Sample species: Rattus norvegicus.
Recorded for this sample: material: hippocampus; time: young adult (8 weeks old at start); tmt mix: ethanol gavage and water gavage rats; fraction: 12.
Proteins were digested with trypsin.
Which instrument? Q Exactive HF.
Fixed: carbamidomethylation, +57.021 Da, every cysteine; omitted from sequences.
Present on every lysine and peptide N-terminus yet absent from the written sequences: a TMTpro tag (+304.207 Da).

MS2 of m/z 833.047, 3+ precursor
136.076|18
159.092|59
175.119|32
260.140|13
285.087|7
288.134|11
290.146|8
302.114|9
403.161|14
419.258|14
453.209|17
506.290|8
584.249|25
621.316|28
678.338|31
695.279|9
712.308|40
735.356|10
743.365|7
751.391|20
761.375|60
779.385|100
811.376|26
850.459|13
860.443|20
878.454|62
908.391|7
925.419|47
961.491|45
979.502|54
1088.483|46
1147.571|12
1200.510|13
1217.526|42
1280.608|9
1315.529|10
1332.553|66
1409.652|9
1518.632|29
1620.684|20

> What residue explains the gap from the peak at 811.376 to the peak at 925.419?
They sit 114.043 apart, and that matches asparagine (N) (residue mass 114.043).

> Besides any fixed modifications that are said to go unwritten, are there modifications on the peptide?
No modification to report.

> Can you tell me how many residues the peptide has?
Peptide length = 18 residues.

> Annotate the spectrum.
[(175.12, "y1 +R"), (290.15, "y2 +D"), (453.21, "y3 +Y"), (584.25, "y4 +M"), (712.31, "y5 +Q"), (811.38, "y6 +V"), (925.42, "y7 +N"), (1088.48, "y8 +Y"), (1217.53, "y9 +E"), (1332.55, "y10 +D"), (1518.63, "y11 +W"), (419.26, "b1 +N"), (506.29, "b2 +S"), (621.32, "b3 +D"), (678.34, "b4 +G"), (779.39, "b5 +T"), (878.45, "b6 +V"), (979.50, "b7 +T"), (1280.61, "b9 +WD"), (1409.65, "b10 +E"), (695.28, "y5-NH3"), (908.39, "y7-NH3"), (1200.51, "y9-NH3"), (1315.53, "y10-NH3"), (761.38, "b5-H2O"), (860.44, "b6-H2O"), (961.49, "b7-H2O"), (1147.57, "b8-H2O"), (751.39, "a5"), (850.46, "a6"), (260.14, "internal TW-CO"), (288.13, "internal TW"), (302.11, "internal WD"), (403.16, "internal TWD"), (136.08, "imm(Y)"), (159.09, "imm(W)")]

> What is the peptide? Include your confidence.
NSDGTVTWDEYNVQMYDR - very strong, 99%

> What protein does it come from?
Reticulocalbin-2 (Rcn2, Q62703), residues 115 to 132.

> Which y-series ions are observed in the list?
y1, y2, y3, y4, y5, y6, y7, y8, y9, y10 and y11.